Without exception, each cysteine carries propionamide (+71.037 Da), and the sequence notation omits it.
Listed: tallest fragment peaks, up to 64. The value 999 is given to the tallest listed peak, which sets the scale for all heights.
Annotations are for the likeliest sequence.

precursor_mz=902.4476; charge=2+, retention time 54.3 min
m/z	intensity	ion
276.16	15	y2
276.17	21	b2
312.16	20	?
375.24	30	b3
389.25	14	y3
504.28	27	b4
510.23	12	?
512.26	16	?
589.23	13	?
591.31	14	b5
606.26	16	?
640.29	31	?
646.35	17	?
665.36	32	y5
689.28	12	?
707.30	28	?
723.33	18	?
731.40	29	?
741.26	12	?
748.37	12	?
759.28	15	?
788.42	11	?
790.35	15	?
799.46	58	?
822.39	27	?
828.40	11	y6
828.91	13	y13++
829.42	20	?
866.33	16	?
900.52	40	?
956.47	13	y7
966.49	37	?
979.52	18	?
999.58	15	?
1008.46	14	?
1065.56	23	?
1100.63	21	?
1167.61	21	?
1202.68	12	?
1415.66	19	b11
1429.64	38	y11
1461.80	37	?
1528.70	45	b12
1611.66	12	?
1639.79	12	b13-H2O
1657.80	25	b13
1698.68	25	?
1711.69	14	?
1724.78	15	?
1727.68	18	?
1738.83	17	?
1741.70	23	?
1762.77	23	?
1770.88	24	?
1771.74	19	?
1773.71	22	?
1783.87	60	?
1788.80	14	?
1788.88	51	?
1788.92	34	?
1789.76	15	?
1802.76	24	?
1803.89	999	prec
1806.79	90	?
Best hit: FKVESEQQYFEIEK [0.90]
Modified residues: none
Monoisotopic mass: 1802.8727 Da
Matched intensity: 54%
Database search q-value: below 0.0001
Protein match: Nucleoprotein TPR (TPR, P12270)
Protein positions: 46-59
Protein's organism: Homo sapiens
Observed mass: 1802.881 Da
Order not fixed by the main ion series: E6-Q7, F10-E11

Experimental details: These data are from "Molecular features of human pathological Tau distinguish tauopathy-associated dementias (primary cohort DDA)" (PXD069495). Origin (species): Homo sapiens. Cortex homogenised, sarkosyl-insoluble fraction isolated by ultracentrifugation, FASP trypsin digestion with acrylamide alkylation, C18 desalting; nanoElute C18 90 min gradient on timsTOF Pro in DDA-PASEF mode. The sample: material: cerebral cortex; clinical group: chronic traumatic encephalopathy; extract: sarkosyl-insoluble fraction. Proteolysis: trypsin. Source instrument: timsTOF Pro.